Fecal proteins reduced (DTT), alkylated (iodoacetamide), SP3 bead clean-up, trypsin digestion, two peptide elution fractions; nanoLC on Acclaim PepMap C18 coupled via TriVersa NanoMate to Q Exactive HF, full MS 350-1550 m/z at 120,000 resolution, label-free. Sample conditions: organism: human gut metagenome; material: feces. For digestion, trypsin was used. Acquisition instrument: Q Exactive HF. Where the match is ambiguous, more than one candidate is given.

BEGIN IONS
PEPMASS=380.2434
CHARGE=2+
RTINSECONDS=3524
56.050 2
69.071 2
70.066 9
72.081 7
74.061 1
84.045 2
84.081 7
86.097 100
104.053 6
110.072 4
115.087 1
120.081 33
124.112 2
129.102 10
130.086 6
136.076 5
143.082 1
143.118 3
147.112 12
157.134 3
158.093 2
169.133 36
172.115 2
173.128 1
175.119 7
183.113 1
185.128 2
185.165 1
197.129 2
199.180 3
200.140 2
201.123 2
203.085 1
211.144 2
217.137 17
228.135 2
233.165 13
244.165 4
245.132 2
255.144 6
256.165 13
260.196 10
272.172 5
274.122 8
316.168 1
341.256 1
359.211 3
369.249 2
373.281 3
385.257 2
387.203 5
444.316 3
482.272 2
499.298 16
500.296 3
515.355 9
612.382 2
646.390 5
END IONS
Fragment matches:
L/I immonium: 86.097
a2: 217.137
int AAL: 256.165
y1: 147.112
y1-H2O: 129.102
y2: 260.196
y5: 515.355
int MAA: 274.122
K-NH3 immonium: 84.081
M immonium: 104.053
y1-NH3: 130.086
b4: 387.203
y6: 646.390
a4: 359.211
y4: 444.316
b5: 500.296
int AL-CO: 157.134
y3: 373.281
b2: 245.132
b5-H2O: 482.272
int AL: 185.128
int AALL: 369.249
int MA: 203.085
int AA-CO: 115.087
b3: 316.168
int AA: 143.082
First choice: LMAALLK (prob. 0.50) or LMAALIK (prob. 0.50)
Mass alone cannot separate the I and L versions.
Measured neutral mass: 758.472 Da